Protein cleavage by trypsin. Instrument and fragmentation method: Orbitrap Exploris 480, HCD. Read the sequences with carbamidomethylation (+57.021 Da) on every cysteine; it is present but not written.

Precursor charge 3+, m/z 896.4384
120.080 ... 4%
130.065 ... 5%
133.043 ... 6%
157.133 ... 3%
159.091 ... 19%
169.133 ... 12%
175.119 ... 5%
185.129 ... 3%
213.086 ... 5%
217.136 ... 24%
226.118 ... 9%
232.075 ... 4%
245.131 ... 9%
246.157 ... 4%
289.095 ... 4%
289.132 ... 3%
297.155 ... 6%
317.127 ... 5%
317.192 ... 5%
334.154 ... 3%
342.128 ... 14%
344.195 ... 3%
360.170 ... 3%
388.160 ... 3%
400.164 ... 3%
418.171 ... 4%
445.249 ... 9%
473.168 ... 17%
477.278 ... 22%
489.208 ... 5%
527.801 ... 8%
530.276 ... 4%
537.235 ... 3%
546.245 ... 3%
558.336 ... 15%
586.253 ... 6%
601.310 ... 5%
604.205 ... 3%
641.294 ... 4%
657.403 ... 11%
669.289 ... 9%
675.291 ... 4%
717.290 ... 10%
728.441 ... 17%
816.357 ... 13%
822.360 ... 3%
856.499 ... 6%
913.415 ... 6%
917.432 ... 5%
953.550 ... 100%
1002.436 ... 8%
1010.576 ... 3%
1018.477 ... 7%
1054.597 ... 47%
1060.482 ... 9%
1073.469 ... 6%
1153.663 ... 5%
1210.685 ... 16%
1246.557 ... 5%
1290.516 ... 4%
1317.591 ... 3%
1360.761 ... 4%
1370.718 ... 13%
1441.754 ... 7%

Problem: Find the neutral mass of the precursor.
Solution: 2686.293 Da, which is the difference m/z − 1.00728 multiplied by 3.

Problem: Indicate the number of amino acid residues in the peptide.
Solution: A total of 24 residues.

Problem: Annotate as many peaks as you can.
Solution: imm(F) = 120.080, imm(C(cam)) = 133.043, imm(W) = 159.091, y1 = 175.119, int PD = 213.086, a2 = 217.136, int PQ = 226.118, int AC = 232.075, b2 = 245.131, y2 = 246.157, int ACG = 289.095, int PQA = 297.155, int CGV = 317.127, y3 = 317.192, int FW = 334.154, int PDE = 342.128, int PVF = 344.195, y4 = 445.249, int MPDE = 473.168, y9²⁺ = 477.278, y10²⁺ = 527.801, int PVFW = 530.276, y5 = 558.336, b5 = 586.253, int PVFWA = 601.310, y6 = 657.403, int PDEMPV = 669.289, b6 = 717.290, y7 = 728.441, y8 = 856.499, b8 = 913.415, y9 = 953.550, y10 = 1054.597, b9 = 1060.482, y11 = 1153.663, y12 = 1210.685, b10 = 1246.557, b11 = 1317.591, y13 = 1370.718, y14 = 1441.754

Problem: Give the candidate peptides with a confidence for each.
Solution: IMPDEMPVFWACGVTPQAVIQAAR
ID confidence: 0.99